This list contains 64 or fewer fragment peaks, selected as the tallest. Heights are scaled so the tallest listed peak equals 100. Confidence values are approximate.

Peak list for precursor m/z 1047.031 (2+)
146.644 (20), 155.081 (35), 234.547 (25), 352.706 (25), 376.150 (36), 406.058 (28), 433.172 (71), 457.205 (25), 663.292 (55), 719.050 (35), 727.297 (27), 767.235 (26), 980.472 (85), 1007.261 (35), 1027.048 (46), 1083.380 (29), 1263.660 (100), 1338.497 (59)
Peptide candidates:
- GPYDVANLGLLFGLSENEGK (confidence 90%)
Molecular formula: C94H145N23O31
Calculated mass: 2092.0477 Da
Intensity explained: 50%
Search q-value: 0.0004
Protein: Ribonuclease P/MRP subunit p30 (Rpp30, A0A8I6AG83)
Location: 234-253
Precursor neutral mass: 2092.047 Da
Stretches of unproven order: G1-P2, Y3-D4, V5-L8, G9-L11, F12-L14, S15-K20
Labelled peaks:
146.644 20 none
155.081 35 b2
234.547 25 none
352.706 25 none
376.150 36 internal PYD
406.058 28 none
433.172 71 b4
457.205 25 none
663.292 55 y6
719.050 35 none
727.297 27 none
767.235 26 none
980.472 85 y9
1007.261 35 none
1027.048 46 none
1083.380 29 none
1263.660 100 y12
1338.497 59 none

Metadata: Derived from Rattus norvegicus. The study tests whether the 2-phenyloxazole compound PHOX15, which inhibits tau aggregation and the tau kinases GSK3β and Cdk5, changes protein levels and phosphorylation in neuronal cells. Neuronally differentiated rat PC12 cells were treated with PHOX15 or DMSO carrier and analysed by label-free proteomics and TiO2-enriched phosphoproteomics. Enzyme: trypsin. The peptides were measured on Q Exactive.